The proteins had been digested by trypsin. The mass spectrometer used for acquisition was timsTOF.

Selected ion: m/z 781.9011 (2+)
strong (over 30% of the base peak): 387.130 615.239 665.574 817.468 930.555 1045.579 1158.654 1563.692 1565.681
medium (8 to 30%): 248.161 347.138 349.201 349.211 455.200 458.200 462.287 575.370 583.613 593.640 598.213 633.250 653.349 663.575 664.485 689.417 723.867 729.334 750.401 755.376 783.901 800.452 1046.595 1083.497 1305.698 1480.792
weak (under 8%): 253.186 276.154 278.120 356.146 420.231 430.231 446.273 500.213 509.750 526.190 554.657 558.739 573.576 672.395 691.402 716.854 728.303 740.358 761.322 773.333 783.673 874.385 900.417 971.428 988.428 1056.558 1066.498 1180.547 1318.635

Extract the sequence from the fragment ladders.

The precursor's neutral mass is 1561.788 Da, given m/z 781.9011 and charge 2+.

y ions: C-terminus first, starting mass water plus a proton (19.018):
y2 248.161: +229.143 = possibly K + T (order not shown)
y3 349.211: +101.050 = T
y4 462.287: +113.076 = L/I
y5 575.370: +113.083 = L/I
y6 689.417: +114.047 = N
y7 817.468: +128.051 = Q
y8 930.555: +113.087 = L/I
y9 1045.579: +115.024 = D
y10 1158.654: +113.075 = L/I
y11 1305.698: +147.044 = M(+15.99)
Remaining mass between the last y ion and MH+: 257.10 = possibly A + W, or C(+57.02) + P, or E + Q (order not shown)

b series, read from the N-terminus, beginning at a proton (1.007):
b(n) 633.250: +632.243 = unidentified residues
b(n) 874.385: +241.135 = possibly L/I + Q (order not shown)
b(n) 988.428: +114.043 = N

Result: {257.10}M(ox)LDLQNLLT{229.143}, incomplete where a mass is shown. Read L as L or I.

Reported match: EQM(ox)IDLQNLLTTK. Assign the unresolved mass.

257.10 = EQ (calculated 257.101)
229.143 = TK (calculated 229.143)
The whole peptide comes to 1561.802 Da, against 1561.788 measured.

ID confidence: 0.99
What each peak is: y2+ 248.161; y3+ 349.211; b3-H2O+ 387.130; y4+ 462.287; b4-H2O+ 500.213; y5+ 575.370; b5-H2O+ 615.239; b5+ 633.250; y11++ 653.349; y6-NH3+ 672.395; y6+ 689.417; y7-NH3+ 800.452; y7+ 817.468; b7+ 874.385; y8+ 930.555; b8+ 988.428; y9+ 1045.579; b9-H2O+ 1083.497; y10+ 1158.654; y11+ 1305.698